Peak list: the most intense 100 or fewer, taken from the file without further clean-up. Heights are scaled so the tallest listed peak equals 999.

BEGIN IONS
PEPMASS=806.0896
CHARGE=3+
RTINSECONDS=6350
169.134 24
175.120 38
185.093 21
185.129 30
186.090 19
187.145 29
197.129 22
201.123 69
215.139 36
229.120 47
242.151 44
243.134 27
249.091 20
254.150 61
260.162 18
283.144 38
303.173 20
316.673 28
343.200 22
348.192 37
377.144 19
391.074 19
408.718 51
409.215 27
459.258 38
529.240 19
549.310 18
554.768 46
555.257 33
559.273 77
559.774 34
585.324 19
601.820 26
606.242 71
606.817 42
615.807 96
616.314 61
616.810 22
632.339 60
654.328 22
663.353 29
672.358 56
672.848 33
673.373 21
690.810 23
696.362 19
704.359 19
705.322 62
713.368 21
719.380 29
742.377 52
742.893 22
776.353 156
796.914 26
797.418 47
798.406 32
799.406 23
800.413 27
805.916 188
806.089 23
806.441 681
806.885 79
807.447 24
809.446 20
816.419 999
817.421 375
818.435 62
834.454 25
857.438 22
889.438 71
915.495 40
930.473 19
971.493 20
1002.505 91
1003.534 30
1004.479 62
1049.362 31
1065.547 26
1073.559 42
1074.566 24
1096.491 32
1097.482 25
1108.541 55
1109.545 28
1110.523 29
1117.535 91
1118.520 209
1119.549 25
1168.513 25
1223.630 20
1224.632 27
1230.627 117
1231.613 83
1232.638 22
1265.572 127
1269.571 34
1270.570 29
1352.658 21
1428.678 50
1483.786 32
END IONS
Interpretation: TSNTLEKDLDLLASVPSPSSVSR [90%]
Calculated mass: 2415.2493 Da; Share of listed intensity explained: 49%; Bond coverage: 10 of 22; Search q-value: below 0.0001; Neutral mass: 2415.247 Da
Peak assignments:
169.13 internal VP-CO
175.12 y1+
185.09 internal PS
185.13 internal LA
187.15 internal TL-CO
197.13 internal VP
201.12 internal DL-CO
215.14 internal TL
229.12 internal DL
243.13 internal LE
316.67 y6++
408.72 y8++
409.22 y8++ isotope
559.27 b10++
559.77 b10++ isotope
585.32 y12-NH3++
606.82 b11-H2O++
615.81 b11++
616.31 b11++ isotope
616.81 b11++ 2nd isotope
632.34 y6+
663.35 b12-H2O++
672.36 b12++
719.38 y7+
742.38 b14-H2O++
742.89 b14-NH3++
798.41 y8-H2O+
799.41 y8-H2O+ isotope
800.41 precursor-NH3+++
806.09 precursor+++
816.42 y8+
817.42 y8+ isotope
889.44 b8+
915.50 y9+
1002.51 b9+
1073.56 y11+
1074.57 y11+ isotope
1117.54 b10+
1230.63 b11+
1483.79 b14-H2O+

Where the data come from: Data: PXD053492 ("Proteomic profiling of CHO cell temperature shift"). Sample organism: Cricetulus griseus. Experimental condition: strain: CHO-K1 (monoclonal antibody producing); material: cells; medium: SFM-II; treatment: 37 °C (no shift). The peptides come from proteins digested with trypsin. Fragment spectra were generated by HCD and measured on Orbitrap Eclipse.